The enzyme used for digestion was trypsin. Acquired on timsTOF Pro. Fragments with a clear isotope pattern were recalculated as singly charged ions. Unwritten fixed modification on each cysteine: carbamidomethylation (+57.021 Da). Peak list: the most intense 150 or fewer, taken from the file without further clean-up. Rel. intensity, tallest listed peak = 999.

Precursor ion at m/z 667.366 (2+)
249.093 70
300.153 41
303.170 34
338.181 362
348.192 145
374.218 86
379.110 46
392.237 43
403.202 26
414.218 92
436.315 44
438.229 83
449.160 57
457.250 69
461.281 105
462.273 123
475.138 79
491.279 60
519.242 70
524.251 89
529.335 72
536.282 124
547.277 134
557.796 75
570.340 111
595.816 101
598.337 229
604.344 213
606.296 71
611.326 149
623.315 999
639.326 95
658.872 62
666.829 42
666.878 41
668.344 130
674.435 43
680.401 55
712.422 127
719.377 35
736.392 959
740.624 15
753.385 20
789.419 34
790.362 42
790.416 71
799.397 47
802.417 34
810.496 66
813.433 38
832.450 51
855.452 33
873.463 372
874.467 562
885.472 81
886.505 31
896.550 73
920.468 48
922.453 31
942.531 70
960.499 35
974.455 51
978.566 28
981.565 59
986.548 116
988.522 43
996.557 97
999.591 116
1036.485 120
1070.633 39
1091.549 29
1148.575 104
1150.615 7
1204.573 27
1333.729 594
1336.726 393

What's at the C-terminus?
R, that is, arginine.

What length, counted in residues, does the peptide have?
The peptide has 11 residues.

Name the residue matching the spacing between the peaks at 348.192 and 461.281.
The two peaks differ by 113.089; this matches leucine or isoleucine (L/I), residue mass 113.084.

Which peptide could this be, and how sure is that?
IAYIHLVADYR - near certain

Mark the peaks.
mz,ion
338.181,y2
348.192,b3
414.218,YIH internal
461.281,b4
524.251,y4
570.340,a5
598.337,b5
606.296,y5-NH3
623.315,y5
719.377,y6-NH3
736.392,y6
810.496,b7
855.452,y7-H2O
873.463,y7
986.548,y8
996.557,b9
1333.729,prec